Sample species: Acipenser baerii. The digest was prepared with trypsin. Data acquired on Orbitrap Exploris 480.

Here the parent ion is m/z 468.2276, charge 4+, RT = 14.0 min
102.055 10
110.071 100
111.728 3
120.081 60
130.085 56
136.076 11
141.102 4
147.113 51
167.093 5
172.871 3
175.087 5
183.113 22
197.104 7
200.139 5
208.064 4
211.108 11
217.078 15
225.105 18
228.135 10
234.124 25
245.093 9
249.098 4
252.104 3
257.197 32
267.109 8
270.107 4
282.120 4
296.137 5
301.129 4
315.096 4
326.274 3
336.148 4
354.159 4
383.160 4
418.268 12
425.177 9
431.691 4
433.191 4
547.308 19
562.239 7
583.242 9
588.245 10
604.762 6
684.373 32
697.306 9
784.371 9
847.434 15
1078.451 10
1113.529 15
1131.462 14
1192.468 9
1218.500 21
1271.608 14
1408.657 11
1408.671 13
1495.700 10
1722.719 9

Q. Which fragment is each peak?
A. 102.055 [immonium E]; 110.071 [immonium H]; 120.081 [immonium F]; 130.085 [y1-17]; 136.076 [immonium Y]; 147.113 [y1]; 200.139 [a2]; 211.108 [b2-17]; 228.135 [b2]; 249.098 [internal HE-18]; 267.109 [internal HE]; 282.120 [internal SHG]; 296.137 [internal HGT]; 301.129 [internal YH]; 418.268 [y4]; 425.177 [internal GTHE]; 547.308 [y5]; 684.373 [y6]; 847.434 [y7]; 1113.529 [y9]; 1271.608 [y11]; 1408.657 [y12]; 1495.700 [y13]

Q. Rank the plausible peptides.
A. LNFSHGTHEYHEGTIK (99%)

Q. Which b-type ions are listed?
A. b2.

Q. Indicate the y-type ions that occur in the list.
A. y1, y4, y5, y6, y7, y9, y11, y12 and y13.

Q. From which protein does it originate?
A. Pyruvate kinase (EOD39_14395, A0A444UG02, Acipenser ruthenus), residues 77 to 92; the same sequence is also encoded elsewhere (other genes: 2).